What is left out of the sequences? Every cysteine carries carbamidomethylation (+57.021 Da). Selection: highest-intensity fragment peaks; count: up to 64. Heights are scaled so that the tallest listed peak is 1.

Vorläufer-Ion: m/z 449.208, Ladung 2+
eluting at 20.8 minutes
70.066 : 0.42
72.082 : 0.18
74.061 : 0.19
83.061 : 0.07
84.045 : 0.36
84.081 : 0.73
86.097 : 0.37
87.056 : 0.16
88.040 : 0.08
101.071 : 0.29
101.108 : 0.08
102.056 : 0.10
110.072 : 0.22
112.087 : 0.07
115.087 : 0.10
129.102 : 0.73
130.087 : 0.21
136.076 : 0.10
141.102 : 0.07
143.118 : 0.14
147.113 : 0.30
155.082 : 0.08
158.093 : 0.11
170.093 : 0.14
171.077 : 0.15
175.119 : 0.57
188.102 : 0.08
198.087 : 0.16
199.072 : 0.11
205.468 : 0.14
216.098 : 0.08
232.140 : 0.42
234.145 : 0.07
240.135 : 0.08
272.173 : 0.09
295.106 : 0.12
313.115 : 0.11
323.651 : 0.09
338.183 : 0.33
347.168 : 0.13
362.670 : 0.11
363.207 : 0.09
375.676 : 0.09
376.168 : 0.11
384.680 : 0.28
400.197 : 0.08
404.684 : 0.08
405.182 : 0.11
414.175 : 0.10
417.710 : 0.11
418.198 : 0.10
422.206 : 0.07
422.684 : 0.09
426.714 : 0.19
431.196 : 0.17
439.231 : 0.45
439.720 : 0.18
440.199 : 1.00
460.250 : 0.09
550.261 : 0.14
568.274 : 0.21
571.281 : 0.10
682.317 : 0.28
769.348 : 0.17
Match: QSNETYR
Certainty: confident, 99%
Modifications: none
Chemical formula: C36H56N12O15
Monoisotopic mass: 896.3988 Da
Share of listed intensity explained: 41%
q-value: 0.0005
Taxon: Homo sapiens
Measured neutral mass: 896.401 Da
Order taken from the database: none
Peak annotations: 74.061 is imm(T) | 84.045 is imm(E-H2O) | 87.056 is imm(N) | 101.071 is a1 | 102.056 is imm(E) | 112.087 is imm(R-NH3) | 136.076 is imm(Y) | 158.093 is y1-NH3 | 175.119 is y1 | 188.102 is a2 | 198.087 is b2-H2O | 199.072 is b2-NH3 | 216.098 is b2 | 313.115 is b3-NH3 | 338.183 is y2 | 422.206 is y3-NH3 | 439.231 is y3 | 440.199 is p-H2O 2+ | 550.261 is y4-H2O | 568.274 is y4 | 682.317 is y5 | 769.348 is y6

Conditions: The analysed material came from Homo sapiens. Sample conditions: material: cells; extract: anti-Flag immunoprecipitation. Digest: trypsin. Note that the data were acquired on Q Exactive HF with HCD fragmentation.